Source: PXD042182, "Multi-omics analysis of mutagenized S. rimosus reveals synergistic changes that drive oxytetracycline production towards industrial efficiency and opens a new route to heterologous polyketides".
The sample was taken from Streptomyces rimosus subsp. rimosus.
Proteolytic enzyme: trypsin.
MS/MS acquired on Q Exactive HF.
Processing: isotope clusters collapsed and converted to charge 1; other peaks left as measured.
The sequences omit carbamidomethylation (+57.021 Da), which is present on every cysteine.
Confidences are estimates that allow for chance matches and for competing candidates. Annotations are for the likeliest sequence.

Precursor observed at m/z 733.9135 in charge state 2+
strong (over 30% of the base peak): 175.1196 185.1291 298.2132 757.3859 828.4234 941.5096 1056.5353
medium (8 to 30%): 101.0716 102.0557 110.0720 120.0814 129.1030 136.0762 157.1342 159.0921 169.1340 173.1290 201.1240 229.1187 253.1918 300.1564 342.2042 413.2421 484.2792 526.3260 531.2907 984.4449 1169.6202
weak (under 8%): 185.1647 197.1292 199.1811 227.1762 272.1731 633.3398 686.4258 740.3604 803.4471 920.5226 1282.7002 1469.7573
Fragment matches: [(175.1196, "y1+"), (531.2907, "y4+"), (757.3859, "y6+"), (828.4234, "y7+"), (941.5096, "y8+"), (1056.5353, "y9+"), (1169.6202, "y10+"), (1282.7002, "y11+"), (185.1291, "b2+"), (298.2132, "b3+"), (526.3260, "b5+"), (740.3604, "y6-NH3+"), (633.3398, "y11-NH3++"), (157.1342, "a2+"), (199.1811, "internal LL-CO"), (201.1240, "internal LD-CO"), (227.1762, "internal LL"), (229.1187, "internal LD"), (300.1564, "internal DLA"), (342.2042, "internal LLD"), (413.2421, "internal ALLD"), (101.0716, "immonium Q"), (102.0557, "immonium E")]
Leading candidate: LALLDLAPELQDR, probability 99%
Modifications: none; Formula: C65H111N17O21; Intensity explained: 75%; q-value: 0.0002; Source protein: Chromosome-partitioning protein Spo0J (spo0C, A0ABY3ZF15); Position in protein: 190-202; Organism: Streptomyces rimosus; Precursor neutral mass: 1465.812 Da